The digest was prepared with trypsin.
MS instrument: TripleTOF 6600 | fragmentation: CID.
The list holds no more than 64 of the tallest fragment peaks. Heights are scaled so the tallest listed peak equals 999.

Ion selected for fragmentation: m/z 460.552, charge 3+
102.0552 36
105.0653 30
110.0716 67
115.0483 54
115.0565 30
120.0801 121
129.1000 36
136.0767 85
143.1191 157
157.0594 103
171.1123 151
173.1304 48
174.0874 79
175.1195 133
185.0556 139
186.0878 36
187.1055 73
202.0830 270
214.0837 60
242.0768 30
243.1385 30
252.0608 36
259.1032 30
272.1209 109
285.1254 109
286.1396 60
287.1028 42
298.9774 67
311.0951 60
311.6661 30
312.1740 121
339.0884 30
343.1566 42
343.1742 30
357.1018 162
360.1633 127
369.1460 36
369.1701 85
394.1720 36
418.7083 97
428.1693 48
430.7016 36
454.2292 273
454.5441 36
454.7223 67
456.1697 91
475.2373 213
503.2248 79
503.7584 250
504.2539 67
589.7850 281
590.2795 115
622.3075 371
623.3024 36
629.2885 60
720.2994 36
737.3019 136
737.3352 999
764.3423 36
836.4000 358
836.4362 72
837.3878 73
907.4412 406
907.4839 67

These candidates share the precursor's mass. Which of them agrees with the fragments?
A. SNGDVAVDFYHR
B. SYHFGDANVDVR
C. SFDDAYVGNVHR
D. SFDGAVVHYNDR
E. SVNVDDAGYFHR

The peptide is SNGDVAVDFYHR (A).

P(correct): 99%
Peak labels:
737.3352  y5
907.4412  y7
622.3075  y4
836.4000  y6
589.7850  y10^2+
454.2292  y7^2+
202.0830  b2
503.7584  y8^2+
475.2373  y3
357.1018  b4-NH3
143.1191  internal VA-CO
171.1123  internal VA
185.0556  b2-NH3
175.1195  y1
360.1633  y5-H2O^2+
120.0801  imm. F
312.1740  y2
418.7083  y6^2+
456.1697  b5-NH3
136.0767  imm. Y
369.1701  y5^2+
174.0874  a2
110.0716  imm. H
286.1396  internal DVA
454.5441  parent-H2O^3+
720.2994  y5-NH3
242.0768  b3-NH3
259.1032  b3